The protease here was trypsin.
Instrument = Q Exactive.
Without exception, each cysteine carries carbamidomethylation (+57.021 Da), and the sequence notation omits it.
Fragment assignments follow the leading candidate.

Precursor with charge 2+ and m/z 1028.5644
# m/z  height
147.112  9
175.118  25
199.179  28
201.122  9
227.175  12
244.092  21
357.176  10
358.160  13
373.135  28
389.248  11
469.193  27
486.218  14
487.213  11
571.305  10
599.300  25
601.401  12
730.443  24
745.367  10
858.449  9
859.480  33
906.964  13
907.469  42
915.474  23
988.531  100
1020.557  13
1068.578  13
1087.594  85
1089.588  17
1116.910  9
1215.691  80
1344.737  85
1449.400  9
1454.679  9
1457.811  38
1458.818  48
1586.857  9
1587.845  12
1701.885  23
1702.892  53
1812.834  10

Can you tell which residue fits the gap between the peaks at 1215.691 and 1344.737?
They sit 129.046 apart, and that matches glutamate (E) (residue mass 129.043).

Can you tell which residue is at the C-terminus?
Arginine, symbol R.

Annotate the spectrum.
mz,ion
175.118,y1 +R
389.248,y3 +TL
601.401,y5 +IV
730.443,y6 +E
859.480,y7 +E
988.531,y8 +E
1087.594,y9 +V
1215.691,y10 +K
1344.737,y11 +E
1457.811,y12 +L
1586.857,y13 +E
1701.885,y14 +D
915.474,y15++ +Q
227.175,b2 +LL
599.300,b5 +QDE
906.964,y15-NH3++
199.179,a2
571.305,a5
201.122,internal-VT
244.092,internal-QD
357.176,internal-LQD
358.160,internal-DEL
373.135,internal-QDE
486.218,internal-LQDE
1458.818,y12 iso1

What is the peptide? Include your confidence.
LLQDELEKVEEEIVTLR [high, 99%]

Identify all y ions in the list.
y1, y3, y5, y6, y7, y8, y9, y10, y11, y12, y13, y14 and y15.

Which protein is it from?
Tumor protein D54 (MEDL_47213, A0A8S3TM87), residues 54 to 70.

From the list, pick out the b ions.
b2 and b5.

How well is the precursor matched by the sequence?
Error in ppm: +2.1 (calculated m/z 1028.5623).